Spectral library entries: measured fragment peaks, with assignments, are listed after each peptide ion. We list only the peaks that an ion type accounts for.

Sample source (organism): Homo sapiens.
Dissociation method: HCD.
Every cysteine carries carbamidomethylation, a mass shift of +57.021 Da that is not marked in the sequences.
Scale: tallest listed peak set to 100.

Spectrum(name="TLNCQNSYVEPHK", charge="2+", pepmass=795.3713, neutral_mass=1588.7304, peak_list=[(110.072, 7, "imm H"), (129.102, 8, "y1-H2O"), (136.076, 4, "imm Y"), (147.113, 7, "y1"), (187.144, 75, "a2"), (215.139, 29, "b2"), (235.119, 23, "PH internal"), (266.161, 9, "y2-H2O"), (275.081, 16, "NC internal"), (284.171, 20, "y2"), (329.183, 10, "b3"), (363.213, 9, "y3-H2O"), (381.224, 100, "y3"), (492.255, 8, "y4-H2O"), (510.269, 27, "y4"), (609.335, 19, "y5"), (679.800, 9, "y11-NH3++"), (688.308, 22, "y11++"), (772.391, 18, "y6"), (786.369, 6, "parent-H2O++"), (786.869, 23, "parent-NH3++"), (859.435, 28, "y7"), (973.479, 36, "y8"), (1084.510, 8, "y9-NH3"), (1101.516, 33, "y9"), (1261.560, 31, "y10"), (1375.600, 28, "y11")])
Conf.: 0.99

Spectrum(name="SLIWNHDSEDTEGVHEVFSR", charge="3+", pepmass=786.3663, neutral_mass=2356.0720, peak_list=[(173.128, 60, "a2"), (175.119, 25, "y1"), (201.123, 69, "b2"), (253.093, 17, "HD internal"), (262.150, 17, "y2"), (314.207, 38, "b3"), (387.697, 85, "y6++"), (409.218, 30, "y3"), (465.743, 36, "y8++"), (508.287, 47, "y4"), (572.281, 39, "y10-NH3++"), (580.790, 39, "y10++"), (637.330, 91, "y5"), (681.963, 45, "y17+++"), (719.659, 29, "y18+++"), (719.990, 42, "y18+++ M+1"), (746.341, 17, "y13++"), (774.387, 100, "y6"), (780.354, 15, "parent-H2O+++"), (780.692, 37, "parent-NH3+++"), (781.023, 65, "parent-NH3+++ M+1"), (803.848, 32, "y14++"), (872.381, 63, "y15++"), (920.889, 17, "y16-NH3++"), (925.409, 15, "b16++"), (929.406, 51, "y16++"), (930.488, 44, "y8"), (1013.936, 13, "y17-NH3++"), (1022.450, 36, "y17++"), (1059.518, 16, "y9"), (1160.563, 16, "y10"), (1197.514, 22, "b10"), (1275.592, 16, "y11"), (1484.610, 24, "b13"), (1491.660, 14, "y13"), (1583.677, 20, "b14"), (1606.702, 14, "y14")])
Conf.: 0.99